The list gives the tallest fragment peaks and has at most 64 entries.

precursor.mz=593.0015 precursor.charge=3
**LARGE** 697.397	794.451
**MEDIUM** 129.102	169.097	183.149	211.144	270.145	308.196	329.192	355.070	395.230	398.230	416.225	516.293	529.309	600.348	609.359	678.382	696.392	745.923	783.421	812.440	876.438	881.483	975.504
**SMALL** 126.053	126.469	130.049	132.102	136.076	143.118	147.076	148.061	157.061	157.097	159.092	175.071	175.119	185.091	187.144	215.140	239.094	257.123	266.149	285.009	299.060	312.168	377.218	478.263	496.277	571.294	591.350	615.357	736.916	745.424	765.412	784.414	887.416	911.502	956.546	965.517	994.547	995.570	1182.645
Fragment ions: 147.076 a_2+, 157.061 b_2-H2O+, 157.097 SP-CO internal, 169.097 PA internal, 175.071 b_2+, 175.119 y_1+, 183.149 LP-CO internal, 185.091 SP internal, 187.144 TL-CO internal, 211.144 LP internal, 215.140 TL internal, 266.149 PPA internal, 270.145 b_3-H2O+, 308.196 LPP internal, 312.168 y_3-NH3+, 329.192 y_3+, 395.230 SLPP internal, 416.225 y_4+, 496.277 PPLST internal, 529.309 y_5+, 600.348 y_6+, 609.359 PPLSTL internal, 697.397 y_7+, 745.424 y_15++, 765.412 b_8-H2O+, 783.421 b_8+, 794.451 y_8+, 881.483 y_9+, 1182.645 y_12+
Likeliest peptide: SSLPPLSTLSPPAISPGR
Certainty: firm
Calculated mass: 1775.9781 Da
Precursor mass error: +2.5 ppm
Share of listed intensity explained: 67%
Protein: Protein SDS23 (SMACR_03525, A0A8S9A3Z6)
Observed mass: 1775.983 Da
Specificity: one end was not made by the enzyme
Order not fixed by the main ion series: P4-L6, S7-T8, P16-G17

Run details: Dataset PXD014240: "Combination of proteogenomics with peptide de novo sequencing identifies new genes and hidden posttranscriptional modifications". Source organism: Sordaria macrospora. Sample conditions: strain: R19027 (wild type); genotype: wild type; genome: PRJNA391581; material: mycelium; time: 7 days; medium: BMM liquid medium; method: trypsin digestion, pH 8. Digested with trypsin.